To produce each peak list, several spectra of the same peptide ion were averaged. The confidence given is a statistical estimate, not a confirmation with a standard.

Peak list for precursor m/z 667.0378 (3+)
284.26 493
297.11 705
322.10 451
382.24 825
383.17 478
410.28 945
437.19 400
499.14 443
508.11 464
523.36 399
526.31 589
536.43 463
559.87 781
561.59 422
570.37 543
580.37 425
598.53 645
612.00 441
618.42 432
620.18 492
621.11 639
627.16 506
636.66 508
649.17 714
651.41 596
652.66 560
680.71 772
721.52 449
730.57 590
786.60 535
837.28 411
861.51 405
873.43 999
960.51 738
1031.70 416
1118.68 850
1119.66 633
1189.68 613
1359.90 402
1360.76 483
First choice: EQGLLVGLASASPLHML(+6)EK
Match confidence: 0.99
Formula: C82[13C]6H149N23O27S; Theoretical neutral mass: 1998.0915 Da; Matched intensity: 35%; Bonds covered: 8 of 18; Protein match: Hexitol phosphatase B (hxpB, P77247); Residues: 106-124; Order not fixed by the main ion series: E1-L4, L5-V6, G7-L8, P13-H15, M16-K19
Fragment ions:
- y4+, 526.31
- y7+ +PLH, 873.43
- y8+ +S, 960.51
- y9+ +A, 1031.70
- y10+ +S, 1118.68
- y10++, 559.87
- y11+ +A, 1189.68
- y13+ +GL, 1359.90
- y13++, 680.71
- y15++ +LV, 786.60
- b3-H2O+, 297.11
- y10+ M+1, 1119.66

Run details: The specimen is from Escherichia coli. Ion dissociation was performed by HCD. Low-resolution MS/MS; allow 0.5 m/z on fragment masses.